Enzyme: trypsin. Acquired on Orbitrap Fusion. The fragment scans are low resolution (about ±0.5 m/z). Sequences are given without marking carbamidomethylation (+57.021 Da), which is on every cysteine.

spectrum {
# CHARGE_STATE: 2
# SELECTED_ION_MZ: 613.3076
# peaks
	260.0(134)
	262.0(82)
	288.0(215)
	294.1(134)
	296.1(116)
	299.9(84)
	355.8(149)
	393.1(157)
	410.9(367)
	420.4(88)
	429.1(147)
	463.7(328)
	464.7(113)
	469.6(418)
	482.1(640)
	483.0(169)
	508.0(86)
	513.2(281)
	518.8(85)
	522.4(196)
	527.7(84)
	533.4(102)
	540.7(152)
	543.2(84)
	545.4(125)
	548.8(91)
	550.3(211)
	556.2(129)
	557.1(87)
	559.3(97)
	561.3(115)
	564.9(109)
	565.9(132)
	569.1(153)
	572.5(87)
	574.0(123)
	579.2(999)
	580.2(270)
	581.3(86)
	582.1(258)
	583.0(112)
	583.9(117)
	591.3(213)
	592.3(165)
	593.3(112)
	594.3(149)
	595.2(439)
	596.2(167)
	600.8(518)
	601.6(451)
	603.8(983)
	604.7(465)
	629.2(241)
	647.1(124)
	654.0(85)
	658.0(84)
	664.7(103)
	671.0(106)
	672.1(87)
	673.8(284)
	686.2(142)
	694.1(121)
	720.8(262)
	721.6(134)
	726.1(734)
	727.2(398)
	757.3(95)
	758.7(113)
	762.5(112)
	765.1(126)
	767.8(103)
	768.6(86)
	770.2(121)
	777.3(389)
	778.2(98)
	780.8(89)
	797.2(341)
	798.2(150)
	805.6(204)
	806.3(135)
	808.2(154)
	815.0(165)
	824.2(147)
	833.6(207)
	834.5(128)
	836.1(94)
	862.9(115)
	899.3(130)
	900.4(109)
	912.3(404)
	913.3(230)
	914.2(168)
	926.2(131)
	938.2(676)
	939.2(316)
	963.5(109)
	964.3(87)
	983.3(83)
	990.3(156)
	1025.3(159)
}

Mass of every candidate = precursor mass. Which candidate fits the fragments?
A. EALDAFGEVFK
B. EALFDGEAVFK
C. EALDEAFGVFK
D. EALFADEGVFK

A fits best. Per candidate, the matched b and y ions number 13 for A, 11 for B, 10 for C and 11 for D.

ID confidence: very strong, 99%
Peak identities: 294.1 [y2+]; 393.1 [y3+]; 579.2 [y5+]; 726.1 [y6+]; 797.2 [y7+]; 912.3 [y8+]; 1025.3 [y9+]; 429.1 [b4+]; 647.1 [b6+]; 296.1 [b3-H2O+]; 410.9 [b4-H2O+]; 482.1 [b5-H2O+]; 629.2 [b6-H2O+]; 686.2 [b7-H2O+]; 483.0 [b5-H2O+ isotope]; 580.2 [y5+ isotope]; 727.2 [y6+ isotope]; 798.2 [y7+ isotope]; 913.3 [y8+ isotope]